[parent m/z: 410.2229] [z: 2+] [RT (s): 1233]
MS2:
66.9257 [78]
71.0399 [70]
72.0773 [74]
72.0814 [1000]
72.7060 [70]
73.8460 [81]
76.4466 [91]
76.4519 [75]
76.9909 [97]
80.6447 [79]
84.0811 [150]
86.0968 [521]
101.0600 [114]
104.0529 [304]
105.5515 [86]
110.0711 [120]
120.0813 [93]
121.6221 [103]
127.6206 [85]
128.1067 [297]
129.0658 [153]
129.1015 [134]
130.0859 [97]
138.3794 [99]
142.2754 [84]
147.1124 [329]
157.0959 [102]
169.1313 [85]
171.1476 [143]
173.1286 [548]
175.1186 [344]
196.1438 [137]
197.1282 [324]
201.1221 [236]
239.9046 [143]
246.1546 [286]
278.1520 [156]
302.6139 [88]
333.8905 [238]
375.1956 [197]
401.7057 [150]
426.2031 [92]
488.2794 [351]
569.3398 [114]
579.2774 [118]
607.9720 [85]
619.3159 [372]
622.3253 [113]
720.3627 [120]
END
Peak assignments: 175.1186 (y1), 246.1546 (y2), 375.1956 (y3), 488.2794 (y4), 619.3159 (y5), 720.3627 (y6), 201.1221 (b2), 173.1286 (a2), 401.7057 (p-NH3²⁺), 72.0814 (imm(V)), 86.0968 (imm(L/I)), 104.0529 (imm(M))
Likeliest peptide: VTMIEAR (prob. 0.99)
Molecular formula: C34H62N10O11S; Mass error: -0.9 ppm; Share of listed intensity explained: 49%; Backbone bonds with an ion: 6 of 6; Source protein: Rieske domain-containing protein (ASPBRDRAFT_43625, A0A1L9UKJ0); Observed mass: 818.431 Da

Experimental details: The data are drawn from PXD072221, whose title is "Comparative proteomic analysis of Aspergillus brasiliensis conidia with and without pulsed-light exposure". The sample analysed here came from Aspergillus brasiliensis CBS 101740. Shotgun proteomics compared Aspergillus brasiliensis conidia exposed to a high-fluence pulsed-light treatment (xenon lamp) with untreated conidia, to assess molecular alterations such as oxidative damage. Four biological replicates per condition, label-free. Protease for the digest: trypsin. The measurements were made on Q Exactive HF.